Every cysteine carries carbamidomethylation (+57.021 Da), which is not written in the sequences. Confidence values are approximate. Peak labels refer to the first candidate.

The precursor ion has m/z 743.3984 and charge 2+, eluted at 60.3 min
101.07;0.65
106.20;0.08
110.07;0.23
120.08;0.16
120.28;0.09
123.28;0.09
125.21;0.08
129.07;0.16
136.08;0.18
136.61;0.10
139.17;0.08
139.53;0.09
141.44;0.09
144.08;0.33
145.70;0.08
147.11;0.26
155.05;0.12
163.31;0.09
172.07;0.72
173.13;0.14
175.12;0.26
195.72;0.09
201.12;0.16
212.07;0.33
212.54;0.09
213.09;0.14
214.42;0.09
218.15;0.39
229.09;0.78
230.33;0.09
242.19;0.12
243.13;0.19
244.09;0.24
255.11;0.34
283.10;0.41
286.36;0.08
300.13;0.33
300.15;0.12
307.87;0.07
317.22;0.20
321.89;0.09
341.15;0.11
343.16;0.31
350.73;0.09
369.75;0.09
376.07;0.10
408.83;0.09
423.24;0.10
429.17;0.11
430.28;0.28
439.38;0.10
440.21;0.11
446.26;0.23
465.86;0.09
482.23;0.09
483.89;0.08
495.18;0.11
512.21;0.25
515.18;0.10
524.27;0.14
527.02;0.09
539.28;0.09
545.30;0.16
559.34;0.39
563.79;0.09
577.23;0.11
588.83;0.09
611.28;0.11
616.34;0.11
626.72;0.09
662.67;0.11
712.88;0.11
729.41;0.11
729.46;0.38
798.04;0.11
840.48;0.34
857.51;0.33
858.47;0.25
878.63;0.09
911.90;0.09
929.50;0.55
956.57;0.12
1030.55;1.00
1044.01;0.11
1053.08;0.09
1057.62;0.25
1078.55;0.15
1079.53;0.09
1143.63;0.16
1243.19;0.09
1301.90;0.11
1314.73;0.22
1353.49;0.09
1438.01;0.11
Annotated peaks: 147.11 = y(1) +K; 218.15 = y(2) +A; 317.22 = y(3) +V; 446.26 = y(4) +E; 559.34 = y(5) +L; 729.46 = y(7) +GL; 857.51 = y(8) +Q; 956.57 = y(9) +V; 1057.62 = y(10) +T; 1314.73 = y(13) +GAE; 172.07 = b(1) +(carb)-Q; 229.09 = b(2) +G; 300.13 = b(3) +A; 429.17 = b(4) +E; 201.12 = y(2)-NH3; 840.48 = y(8)-NH3; 212.07 = b(2)-NH3; 283.10 = b(3)-NH3; 512.21 = b(5)-H2O; 611.28 = b(6)-H2O; 144.08 = a(1); 300.15 = internal EVA; 101.07 = Q immonium
Assignment: (carb)-QGAETVQGLLEVAK [0.99]
Modifications: carbamylation on the N-terminus
Monoisotopic mass: 1484.7835 Da
Error: -0.8 ppm
Explained intensity: 43%
Backbone bonds with an ion: 12 of 13
Organism: Homo sapiens
Precursor neutral mass: 1484.782 Da

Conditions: Species sampled: Homo sapiens. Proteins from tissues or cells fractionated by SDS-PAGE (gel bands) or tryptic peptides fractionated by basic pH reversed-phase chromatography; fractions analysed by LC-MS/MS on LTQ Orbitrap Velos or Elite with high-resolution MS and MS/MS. Conditions of this sample: clinical group: histologically normal; time: adult; material: liver; extract: basic reversed-phase peptide fractionation; method: basic reversed-phase fractionation, LTQ Orbitrap Velos; fraction: 10. The digestion used trypsin. Fragmentation used: HCD.